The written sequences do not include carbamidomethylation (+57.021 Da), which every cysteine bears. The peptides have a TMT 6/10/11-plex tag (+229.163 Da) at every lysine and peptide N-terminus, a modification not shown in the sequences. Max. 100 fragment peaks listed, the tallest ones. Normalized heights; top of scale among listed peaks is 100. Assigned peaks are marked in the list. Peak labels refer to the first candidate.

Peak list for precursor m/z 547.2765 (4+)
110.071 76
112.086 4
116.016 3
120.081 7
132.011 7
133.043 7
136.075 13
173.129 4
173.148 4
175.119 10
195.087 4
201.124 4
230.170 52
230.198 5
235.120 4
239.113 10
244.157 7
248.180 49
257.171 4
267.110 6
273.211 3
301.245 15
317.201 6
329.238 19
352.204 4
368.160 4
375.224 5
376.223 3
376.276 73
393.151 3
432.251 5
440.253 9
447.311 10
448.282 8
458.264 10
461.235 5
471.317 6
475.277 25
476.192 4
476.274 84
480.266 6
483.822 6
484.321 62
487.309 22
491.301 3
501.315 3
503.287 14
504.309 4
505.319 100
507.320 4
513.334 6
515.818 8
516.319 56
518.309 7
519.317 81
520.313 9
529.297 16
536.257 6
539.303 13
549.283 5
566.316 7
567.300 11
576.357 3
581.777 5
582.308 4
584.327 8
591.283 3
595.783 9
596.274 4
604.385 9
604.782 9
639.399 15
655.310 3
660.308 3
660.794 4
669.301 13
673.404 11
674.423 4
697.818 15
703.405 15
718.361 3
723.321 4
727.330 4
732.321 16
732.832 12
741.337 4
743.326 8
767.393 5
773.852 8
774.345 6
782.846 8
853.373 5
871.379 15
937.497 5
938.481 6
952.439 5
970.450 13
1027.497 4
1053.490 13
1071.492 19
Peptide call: no confident match
Observed mass: 2185.077 Da

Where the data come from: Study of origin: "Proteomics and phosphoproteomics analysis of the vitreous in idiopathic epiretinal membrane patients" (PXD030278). Organism: Homo sapiens. Sample details: material: vitreous humor. Proteins were cut into peptides with trypsin. How were the spectra acquired? On Orbitrap Exploris 480, using HCD.